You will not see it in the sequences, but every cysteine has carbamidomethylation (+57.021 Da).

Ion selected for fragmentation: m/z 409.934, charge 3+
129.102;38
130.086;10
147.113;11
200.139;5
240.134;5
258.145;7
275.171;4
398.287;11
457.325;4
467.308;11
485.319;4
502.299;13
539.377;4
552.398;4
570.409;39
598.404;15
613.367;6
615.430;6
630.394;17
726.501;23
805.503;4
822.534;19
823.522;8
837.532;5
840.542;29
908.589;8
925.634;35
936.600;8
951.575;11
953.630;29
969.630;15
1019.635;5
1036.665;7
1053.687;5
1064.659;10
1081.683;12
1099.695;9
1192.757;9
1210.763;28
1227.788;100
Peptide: RLKSIKNIQK - 99%
Formula: C54H102N18O14; Matched intensity: 79%; Bond coverage: 7 of 9; Protein match: ATP synthase F(1) complex subunit gamma, mitochondrial (ATP5F1C, P36542); Residues: 34-43; Neutral mass: 1226.780 Da
Identified fragments: 147.113 y1, 275.171 y2, 502.299 y4, 630.394 y5, 398.287 b3, 485.319 b4, 598.404 b5, 726.501 b6, 840.542 b7, 953.630 b8, 1081.683 b9, 129.102 y1-H2O, 130.086 y1-NH3, 258.145 y2-NH3, 613.367 y5-NH3, 1053.687 y9-H2O, 467.308 b4-H2O, 822.534 b7-H2O, 823.522 b7-NH3, 936.600 b8-NH3, 1064.659 b9-NH3, 457.325 a4, 570.409 a5, 925.634 a8, 1227.788 p

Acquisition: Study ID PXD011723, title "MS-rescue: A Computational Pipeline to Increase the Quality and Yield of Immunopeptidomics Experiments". The origin of the sample is Homo sapiens. There was no protease digestion in this experiment. Instrument used: Orbitrap Fusion Lumos.